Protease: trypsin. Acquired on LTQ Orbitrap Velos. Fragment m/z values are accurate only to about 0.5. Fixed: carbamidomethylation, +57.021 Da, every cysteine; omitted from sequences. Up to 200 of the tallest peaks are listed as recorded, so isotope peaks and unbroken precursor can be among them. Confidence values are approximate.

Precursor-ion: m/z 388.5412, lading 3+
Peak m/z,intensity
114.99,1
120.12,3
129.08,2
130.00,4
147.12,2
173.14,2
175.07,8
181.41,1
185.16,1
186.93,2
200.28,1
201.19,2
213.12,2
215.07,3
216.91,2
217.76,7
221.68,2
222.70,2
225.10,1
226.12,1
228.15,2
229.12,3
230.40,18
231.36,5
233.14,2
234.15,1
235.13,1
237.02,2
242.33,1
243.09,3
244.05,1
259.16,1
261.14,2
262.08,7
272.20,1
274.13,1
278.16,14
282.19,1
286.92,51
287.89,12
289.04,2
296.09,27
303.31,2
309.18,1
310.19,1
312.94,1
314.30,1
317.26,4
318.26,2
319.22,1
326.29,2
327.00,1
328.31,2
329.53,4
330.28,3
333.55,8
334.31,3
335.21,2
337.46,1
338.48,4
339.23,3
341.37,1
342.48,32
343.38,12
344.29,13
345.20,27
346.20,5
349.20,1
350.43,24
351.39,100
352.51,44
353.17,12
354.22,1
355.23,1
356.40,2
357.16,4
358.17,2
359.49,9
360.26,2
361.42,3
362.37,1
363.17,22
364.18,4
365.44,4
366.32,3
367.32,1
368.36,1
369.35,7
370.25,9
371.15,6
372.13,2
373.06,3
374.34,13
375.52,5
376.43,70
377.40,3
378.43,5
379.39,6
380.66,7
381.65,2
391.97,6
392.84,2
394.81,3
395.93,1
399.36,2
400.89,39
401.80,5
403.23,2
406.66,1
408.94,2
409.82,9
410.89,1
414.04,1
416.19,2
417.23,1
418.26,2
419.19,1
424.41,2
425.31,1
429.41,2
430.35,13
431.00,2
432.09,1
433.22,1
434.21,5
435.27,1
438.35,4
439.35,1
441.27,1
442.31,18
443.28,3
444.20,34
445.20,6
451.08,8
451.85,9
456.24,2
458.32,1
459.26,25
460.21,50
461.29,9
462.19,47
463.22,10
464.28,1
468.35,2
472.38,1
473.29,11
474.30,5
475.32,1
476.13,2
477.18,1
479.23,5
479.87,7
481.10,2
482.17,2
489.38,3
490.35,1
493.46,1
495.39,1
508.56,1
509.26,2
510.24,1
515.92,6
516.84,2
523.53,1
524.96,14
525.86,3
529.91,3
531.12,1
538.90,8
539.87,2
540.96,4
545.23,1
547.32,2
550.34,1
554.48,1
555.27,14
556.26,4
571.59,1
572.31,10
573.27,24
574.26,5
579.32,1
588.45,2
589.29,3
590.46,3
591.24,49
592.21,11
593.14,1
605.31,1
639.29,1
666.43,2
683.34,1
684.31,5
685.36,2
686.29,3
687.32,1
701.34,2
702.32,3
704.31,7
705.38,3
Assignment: GGFTVELN(+0.98)GIR
How sure: 0.70
Other contenders: GGFTVELNGIR as its M+1 isotope, probability 0.15
Marked peaks (top candidate):
y1 +R	175.07
y3 +GI	345.20
y4 +N(+0.98)	460.21
y5 +L	573.27
y6 +E	702.32
y6^2	351.39
y8^2 +TV	451.85
b3 +GGF	262.08
b4 +T	363.17
b5 +V	462.19
b6 +E	591.24
b6^2	296.09
b7 +L	704.31
b7^2	353.17
b5-18	444.20
y5^2 or b6-18^2	286.92
imm. F	120.12
b4 iso1	364.18
b5-18 iso1	445.20
y4 iso1	461.29
b5 iso1	463.22
y5 iso1	574.26
b6 iso1	592.21
b7 iso1	705.38